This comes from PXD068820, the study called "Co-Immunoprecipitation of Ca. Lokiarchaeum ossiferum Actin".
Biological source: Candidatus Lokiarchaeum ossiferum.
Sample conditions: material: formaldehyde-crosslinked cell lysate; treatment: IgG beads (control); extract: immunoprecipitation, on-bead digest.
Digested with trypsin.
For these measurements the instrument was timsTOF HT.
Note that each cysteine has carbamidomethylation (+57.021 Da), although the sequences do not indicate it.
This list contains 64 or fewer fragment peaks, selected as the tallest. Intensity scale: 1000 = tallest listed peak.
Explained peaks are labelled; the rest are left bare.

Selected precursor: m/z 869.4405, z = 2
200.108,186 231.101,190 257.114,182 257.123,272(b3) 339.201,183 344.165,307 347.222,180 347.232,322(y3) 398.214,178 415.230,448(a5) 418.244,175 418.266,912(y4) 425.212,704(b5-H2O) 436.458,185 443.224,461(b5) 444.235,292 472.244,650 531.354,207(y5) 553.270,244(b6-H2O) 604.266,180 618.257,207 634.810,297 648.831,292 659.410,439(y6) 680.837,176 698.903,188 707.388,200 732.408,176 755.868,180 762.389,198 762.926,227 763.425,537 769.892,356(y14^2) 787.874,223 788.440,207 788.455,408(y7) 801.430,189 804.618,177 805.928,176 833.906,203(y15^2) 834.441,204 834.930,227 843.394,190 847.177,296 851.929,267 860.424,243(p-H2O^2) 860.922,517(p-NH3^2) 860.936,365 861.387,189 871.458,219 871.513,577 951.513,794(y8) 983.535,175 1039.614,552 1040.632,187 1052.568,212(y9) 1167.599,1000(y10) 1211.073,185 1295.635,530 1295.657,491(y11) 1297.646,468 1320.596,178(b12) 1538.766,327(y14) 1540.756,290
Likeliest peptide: AQGSVQDTYEQLASLK, 99%
PTMs: none
Explained intensity: 43%
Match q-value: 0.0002
Organism: Candidatus Lokiarchaeum
Observed mass: 1736.866 Da
Residues the ladder does not order: S4-V5, S14-K16